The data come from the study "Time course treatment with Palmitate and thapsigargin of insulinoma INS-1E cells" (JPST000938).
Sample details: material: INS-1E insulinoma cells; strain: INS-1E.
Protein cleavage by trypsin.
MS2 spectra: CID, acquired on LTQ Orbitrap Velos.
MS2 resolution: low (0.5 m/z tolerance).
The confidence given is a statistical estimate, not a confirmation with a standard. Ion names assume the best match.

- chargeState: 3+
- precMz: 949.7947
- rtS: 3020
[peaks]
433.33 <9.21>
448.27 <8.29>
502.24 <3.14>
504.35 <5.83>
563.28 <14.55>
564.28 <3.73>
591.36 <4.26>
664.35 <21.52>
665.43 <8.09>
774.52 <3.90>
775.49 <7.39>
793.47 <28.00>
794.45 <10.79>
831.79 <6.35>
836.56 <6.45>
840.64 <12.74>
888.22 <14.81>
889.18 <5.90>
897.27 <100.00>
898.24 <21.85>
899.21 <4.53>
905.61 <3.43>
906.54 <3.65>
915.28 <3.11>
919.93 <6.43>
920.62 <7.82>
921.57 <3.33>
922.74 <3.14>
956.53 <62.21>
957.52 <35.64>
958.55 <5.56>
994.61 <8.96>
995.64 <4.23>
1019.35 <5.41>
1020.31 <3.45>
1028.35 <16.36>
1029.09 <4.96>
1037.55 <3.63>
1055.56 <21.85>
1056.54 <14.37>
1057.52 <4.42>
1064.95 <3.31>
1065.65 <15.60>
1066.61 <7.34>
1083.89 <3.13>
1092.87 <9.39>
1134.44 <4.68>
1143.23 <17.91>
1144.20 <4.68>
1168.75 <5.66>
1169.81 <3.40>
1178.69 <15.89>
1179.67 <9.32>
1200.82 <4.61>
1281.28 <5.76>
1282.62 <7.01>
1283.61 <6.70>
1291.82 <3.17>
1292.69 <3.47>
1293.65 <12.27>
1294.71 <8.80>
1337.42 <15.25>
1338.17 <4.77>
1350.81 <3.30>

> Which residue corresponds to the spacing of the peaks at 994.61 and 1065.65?
The gap equals 71.04 and corresponds to alanine (A), which has a residue mass of 71.04.

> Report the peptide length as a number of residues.
24 residues in total.

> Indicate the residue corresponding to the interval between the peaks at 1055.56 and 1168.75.
A difference of 113.19 is observed; it matches leucine or isoleucine (L/I), residue mass 113.08.

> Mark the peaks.
ion	m/z
b1	433.33
y3	448.27
b2	504.35
y4	563.28
y4 13C	564.28
b3	591.36
y5	664.35
y5 13C	665.43
b14-H2O^2	774.52
y6	793.47
y6 13C	794.45
b6	836.56
b15^2	840.64
b16-H2O^2	888.22
b16^2	897.27
b7-H2O	905.61
b7-NH3	906.54
y7	956.53
y7 13C	957.52
b8	994.61
b8 13C	995.64
b18^2	1028.35
y8	1055.56
y8 13C	1056.54
b9	1065.65
b9 13C	1066.61
b19^2	1092.87
b20^2	1143.23
y9	1168.75
y9 13C	1169.81
b10	1178.69
b10 13C	1179.67
b21^2	1200.82
y10	1282.62
y10 13C	1283.61
b11	1293.65
b11 13C	1294.71
b23^2	1337.42
b12	1350.81

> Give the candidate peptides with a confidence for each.
(+304.21)-QASSGTSAALDGSQNLVYETDC(+57.02)LR (almost certain)